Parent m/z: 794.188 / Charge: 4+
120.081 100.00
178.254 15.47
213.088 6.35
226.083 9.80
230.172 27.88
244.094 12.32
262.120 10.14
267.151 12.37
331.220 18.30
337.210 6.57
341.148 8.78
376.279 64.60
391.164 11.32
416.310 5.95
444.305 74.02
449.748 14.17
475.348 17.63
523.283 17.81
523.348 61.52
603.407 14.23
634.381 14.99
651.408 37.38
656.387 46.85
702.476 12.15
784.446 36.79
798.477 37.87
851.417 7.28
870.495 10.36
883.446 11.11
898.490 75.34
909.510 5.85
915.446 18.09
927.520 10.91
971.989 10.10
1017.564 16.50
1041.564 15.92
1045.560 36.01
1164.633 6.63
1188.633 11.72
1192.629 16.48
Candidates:
#1 [TMT6plex]-LGM[Oxidation]EDNNM[Oxidation]LHTALQLVTSEIVQVK[TMT6plex] (fairly high, 90%)
Molecular formula: C131[13C]8H235N33[15N]2O44S2
Calculated mass: 3172.6878 Da
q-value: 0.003
Protein match: Transcriptional regulator, CarD family (Dhaf_3201, B8G1G8)
Organism: Desulfitobacterium hafniense
Residues whose order the peaks leave open: L1-L13, V16-I20
Ions assigned: y1 = 376.279, tag ion = 230.172, b14^2+ = 915.446, y2 = 475.348, y3 = 603.407, y4 = 702.476, b15^2+ = 971.989, b13^2+ = 851.417
Further peaks fit a co-eluting peptide: [TMT6plex]-TLPDQNFFFNEFQFK[TMT6plex] (3+), giving b2 = 444.305, y2 = 523.348, y3 = 651.408, b4 = 656.387, b5 = 784.446, y4 = 798.477, b6 = 898.490, y5 = 927.520, y6 = 1041.564, b7 = 1045.560, y7 = 1188.633, b8 = 1192.629

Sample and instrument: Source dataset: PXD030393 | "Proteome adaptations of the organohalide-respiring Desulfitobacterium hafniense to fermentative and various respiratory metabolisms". The sample analysed here came from Desulfitobacterium hafniense DCB-2. Sample details: strain: DCB-2; material: cells; extract: OFF-Gel peptide fraction; fraction: 02. Protein cleavage by trypsin. MS instrument: Orbitrap Fusion Lumos | fragmentation: HCD.